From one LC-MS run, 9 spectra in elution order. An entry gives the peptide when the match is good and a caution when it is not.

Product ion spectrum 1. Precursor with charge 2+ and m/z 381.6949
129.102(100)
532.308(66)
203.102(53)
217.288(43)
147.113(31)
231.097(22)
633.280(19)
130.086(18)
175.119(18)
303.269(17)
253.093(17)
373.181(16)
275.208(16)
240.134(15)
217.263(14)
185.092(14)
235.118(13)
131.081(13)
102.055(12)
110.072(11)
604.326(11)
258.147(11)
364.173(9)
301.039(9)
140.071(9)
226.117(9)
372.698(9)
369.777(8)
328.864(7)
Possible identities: not identified
Neutral mass: 761.375 Da

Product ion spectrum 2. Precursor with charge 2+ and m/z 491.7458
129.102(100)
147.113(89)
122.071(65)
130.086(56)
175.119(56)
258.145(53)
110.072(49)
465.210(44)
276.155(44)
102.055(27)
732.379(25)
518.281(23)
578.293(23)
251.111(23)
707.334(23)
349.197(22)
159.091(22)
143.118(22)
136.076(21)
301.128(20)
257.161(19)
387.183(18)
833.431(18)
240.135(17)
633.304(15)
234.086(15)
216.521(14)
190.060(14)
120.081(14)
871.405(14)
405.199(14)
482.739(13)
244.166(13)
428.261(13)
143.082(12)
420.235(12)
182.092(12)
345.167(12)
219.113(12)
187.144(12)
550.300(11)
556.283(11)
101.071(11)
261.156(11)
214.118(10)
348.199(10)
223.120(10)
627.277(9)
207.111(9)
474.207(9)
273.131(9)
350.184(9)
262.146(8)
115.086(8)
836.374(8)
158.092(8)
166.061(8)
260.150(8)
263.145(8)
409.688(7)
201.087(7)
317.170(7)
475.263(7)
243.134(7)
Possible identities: not identified
Neutral mass: 981.477 Da

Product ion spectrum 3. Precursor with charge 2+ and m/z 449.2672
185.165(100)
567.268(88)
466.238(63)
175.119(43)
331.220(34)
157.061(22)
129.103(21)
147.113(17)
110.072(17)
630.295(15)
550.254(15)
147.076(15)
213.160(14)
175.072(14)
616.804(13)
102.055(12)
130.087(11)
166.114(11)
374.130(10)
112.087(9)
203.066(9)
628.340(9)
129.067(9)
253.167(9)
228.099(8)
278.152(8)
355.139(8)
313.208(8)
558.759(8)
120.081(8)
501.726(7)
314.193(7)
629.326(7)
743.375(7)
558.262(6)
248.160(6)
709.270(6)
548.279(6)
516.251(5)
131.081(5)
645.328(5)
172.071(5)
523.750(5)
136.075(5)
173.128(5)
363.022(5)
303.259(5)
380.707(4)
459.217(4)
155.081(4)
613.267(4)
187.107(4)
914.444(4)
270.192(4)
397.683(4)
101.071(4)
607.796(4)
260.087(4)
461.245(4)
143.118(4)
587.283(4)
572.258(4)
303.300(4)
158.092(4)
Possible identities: unknown
Neutral mass: 896.520 Da

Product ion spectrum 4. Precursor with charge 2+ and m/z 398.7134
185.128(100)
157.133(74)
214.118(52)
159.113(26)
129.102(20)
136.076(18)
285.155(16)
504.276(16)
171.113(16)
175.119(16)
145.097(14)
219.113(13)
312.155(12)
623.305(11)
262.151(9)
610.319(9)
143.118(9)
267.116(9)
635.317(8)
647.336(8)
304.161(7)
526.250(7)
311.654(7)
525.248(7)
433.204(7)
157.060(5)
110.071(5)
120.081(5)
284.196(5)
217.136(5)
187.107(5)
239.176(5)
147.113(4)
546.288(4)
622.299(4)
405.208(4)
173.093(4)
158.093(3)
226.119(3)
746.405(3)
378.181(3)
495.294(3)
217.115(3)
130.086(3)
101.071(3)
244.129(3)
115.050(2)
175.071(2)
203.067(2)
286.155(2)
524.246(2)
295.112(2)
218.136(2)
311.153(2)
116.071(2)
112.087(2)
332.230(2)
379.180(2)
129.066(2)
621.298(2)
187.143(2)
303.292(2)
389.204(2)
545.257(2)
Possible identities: none found
Neutral mass: 795.412 Da

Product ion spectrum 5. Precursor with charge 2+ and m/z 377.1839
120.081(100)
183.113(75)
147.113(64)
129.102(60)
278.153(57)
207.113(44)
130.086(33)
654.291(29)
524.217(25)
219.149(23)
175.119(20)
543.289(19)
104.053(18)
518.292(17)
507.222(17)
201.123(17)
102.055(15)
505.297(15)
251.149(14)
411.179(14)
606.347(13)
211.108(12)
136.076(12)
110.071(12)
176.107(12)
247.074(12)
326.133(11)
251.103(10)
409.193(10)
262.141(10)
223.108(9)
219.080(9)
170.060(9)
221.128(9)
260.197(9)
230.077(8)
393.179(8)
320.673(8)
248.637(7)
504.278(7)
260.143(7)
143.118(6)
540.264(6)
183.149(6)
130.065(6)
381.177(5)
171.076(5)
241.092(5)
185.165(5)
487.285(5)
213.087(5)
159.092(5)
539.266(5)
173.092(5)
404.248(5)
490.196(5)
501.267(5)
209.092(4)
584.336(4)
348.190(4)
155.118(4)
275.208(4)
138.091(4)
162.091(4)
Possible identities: none found
Neutral mass: 752.353 Da

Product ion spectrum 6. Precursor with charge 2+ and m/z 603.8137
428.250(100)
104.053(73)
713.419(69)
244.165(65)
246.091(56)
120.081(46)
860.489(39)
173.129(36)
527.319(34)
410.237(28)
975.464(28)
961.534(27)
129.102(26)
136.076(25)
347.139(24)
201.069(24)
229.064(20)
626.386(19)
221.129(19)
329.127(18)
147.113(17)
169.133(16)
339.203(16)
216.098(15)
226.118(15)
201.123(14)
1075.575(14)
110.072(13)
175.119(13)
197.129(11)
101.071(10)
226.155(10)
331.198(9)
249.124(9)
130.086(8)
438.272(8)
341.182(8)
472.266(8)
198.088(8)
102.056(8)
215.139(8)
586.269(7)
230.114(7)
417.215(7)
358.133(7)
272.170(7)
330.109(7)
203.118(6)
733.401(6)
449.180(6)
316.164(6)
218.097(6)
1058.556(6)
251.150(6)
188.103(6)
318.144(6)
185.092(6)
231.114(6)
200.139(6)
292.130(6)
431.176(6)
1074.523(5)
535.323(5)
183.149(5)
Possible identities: no confident match
Neutral mass: 1205.613 Da

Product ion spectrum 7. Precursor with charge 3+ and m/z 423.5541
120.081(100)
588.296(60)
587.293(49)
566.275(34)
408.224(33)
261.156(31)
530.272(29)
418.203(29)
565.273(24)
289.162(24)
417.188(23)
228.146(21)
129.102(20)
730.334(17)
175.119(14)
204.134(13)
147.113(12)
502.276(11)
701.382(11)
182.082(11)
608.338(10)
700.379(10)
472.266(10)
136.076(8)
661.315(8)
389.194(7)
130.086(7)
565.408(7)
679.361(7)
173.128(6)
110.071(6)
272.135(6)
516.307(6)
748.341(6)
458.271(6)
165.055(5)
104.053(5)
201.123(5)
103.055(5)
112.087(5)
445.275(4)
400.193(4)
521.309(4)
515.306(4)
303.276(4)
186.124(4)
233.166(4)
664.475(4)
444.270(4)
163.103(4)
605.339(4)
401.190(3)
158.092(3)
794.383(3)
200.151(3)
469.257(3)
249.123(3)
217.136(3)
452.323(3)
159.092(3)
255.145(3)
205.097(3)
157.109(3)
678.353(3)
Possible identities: not identified
Neutral mass: 1267.640 Da
A peptide near this m/z would explain some peaks: RAPFDLFENR (3+, m/z 422.22): 175.12: y1, 228.15: b2, 289.16: y2, 418.20: y3, 472.27: b4, 565.27: y4, 587.29: b5, 678.35: y5, 700.38: b6

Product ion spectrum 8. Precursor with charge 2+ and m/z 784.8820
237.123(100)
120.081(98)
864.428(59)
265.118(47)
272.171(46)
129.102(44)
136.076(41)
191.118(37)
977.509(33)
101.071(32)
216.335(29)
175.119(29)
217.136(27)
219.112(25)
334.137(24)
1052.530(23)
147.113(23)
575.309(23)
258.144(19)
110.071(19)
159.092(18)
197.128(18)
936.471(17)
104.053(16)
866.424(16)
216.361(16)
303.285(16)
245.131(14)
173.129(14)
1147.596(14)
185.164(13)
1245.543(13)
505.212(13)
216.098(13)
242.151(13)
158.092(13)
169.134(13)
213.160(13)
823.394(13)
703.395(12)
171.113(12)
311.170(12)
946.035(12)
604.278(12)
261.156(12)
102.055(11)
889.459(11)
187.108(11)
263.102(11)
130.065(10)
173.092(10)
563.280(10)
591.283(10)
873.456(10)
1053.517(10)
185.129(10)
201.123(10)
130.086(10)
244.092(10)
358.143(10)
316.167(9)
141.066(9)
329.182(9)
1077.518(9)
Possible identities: {"KEEEMRQMFVNK": 0.40, "something unlisted": 0.60}
Neutral mass: 1567.749 Da
Explained peaks: 147.11: y1, 261.16: y2, 1053.52: y8, 258.14: b2, 129.10: y1-18, 130.09: y1-17, 101.07: Q immonium, 102.06: E immonium, 104.05: M immonium, 120.08: F immonium

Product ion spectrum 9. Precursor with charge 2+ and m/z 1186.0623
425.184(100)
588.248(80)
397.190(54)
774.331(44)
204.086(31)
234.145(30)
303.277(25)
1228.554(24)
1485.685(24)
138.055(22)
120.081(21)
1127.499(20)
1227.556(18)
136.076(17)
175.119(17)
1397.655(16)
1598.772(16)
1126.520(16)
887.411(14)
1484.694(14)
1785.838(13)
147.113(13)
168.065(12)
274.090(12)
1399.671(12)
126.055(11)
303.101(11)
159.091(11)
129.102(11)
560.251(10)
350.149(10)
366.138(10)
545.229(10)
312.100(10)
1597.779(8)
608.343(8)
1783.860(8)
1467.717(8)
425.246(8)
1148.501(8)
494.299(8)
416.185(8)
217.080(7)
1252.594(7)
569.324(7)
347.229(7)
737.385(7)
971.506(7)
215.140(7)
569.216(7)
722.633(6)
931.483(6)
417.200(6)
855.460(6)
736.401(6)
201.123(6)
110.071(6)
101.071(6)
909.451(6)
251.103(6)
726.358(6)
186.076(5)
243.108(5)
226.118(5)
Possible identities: no confident match
Neutral mass: 2370.110 Da

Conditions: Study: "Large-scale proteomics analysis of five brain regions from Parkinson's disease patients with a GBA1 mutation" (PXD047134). Material from Homo sapiens was analysed. Non-targeted proteomics of post-mortem brain tissue from Parkinson's disease patients with a GBA1 mutation, idiopathic Parkinson's disease patients and matched controls. The study asks how protein levels and pathways differ between these groups across five brain regions. The sample: material: brain tissue; clinical group: idiopathic Parkinson's disease. Proteins were cut into peptides with trypsin. Spectra were acquired by HCD fragmentation; the instrument was Q Exactive HF.